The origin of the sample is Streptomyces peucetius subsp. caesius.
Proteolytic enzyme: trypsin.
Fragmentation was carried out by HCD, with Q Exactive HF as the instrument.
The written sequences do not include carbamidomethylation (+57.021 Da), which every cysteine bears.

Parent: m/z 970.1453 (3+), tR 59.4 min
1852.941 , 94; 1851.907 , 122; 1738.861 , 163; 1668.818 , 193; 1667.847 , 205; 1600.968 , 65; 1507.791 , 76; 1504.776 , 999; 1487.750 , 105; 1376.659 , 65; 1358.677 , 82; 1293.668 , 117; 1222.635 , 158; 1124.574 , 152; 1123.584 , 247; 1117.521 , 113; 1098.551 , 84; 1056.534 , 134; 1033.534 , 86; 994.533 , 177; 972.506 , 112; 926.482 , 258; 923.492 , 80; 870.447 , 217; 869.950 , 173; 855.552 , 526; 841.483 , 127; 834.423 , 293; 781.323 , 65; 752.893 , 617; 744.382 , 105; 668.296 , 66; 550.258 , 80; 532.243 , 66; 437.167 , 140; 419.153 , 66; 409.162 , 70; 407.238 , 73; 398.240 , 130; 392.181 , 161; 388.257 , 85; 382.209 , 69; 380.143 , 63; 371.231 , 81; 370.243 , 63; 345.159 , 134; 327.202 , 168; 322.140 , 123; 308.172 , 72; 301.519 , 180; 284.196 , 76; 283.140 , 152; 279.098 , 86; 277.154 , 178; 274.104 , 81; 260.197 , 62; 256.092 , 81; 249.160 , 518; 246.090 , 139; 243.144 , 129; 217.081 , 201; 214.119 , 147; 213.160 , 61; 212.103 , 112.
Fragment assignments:
- 260.197: y2 +IK
- 388.257: y3 +Q
- 923.492: y7
- 994.533: y8 +A
- 1123.584: y9 +E
- 1222.635: y10 +V
- 1293.668: y11 +A
- 1504.776: y13 +PN
- 752.893: y13 2+
- 1667.847: y14 +Y
- 834.423: y14 2+
- 1738.861: y15 +A
- 869.950: y15 2+
- 926.482: y16 2+ +L
- 1098.551: y19 2+ +MNV
- 277.154: b2 +LY
- 392.181: b3 +D
- 550.258: b5 +TG
- 370.243: y3-H2O
- 371.231: y3-NH3
- 243.144: y4-H2O 2+
- 1487.750: y13-NH3
- 744.382: y13-NH3 2+
- 532.243: b5-H2O
- 249.160: a2
- 212.103: internal PN
- 213.160: internal VL
- 214.119: internal NV
- 217.081: internal DT
- 246.090: internal MN
- 256.092: internal DTG-H2O
- 274.104: internal DTG
- 279.098: internal YD
- 283.140: internal PNA
- 284.196: internal VLA
- 322.140: internal TGY
- 327.202: internal NVL
- 345.159: internal MNV
- 380.143: internal YDT
- 382.209: internal PNAV
- 398.240: internal NVLA
- 437.167: internal YDTG
- 870.447: y15 2+ 13C
Leading candidate: LYDTGYMNVLAYPNAVEAYRTDQIK
Match confidence: 99%
Mods: none
Molecular formula: C131H198N32O41S
Error: +1.0 ppm
Intensity explained: 74%
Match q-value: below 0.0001
Measured neutral mass: 2907.414 Da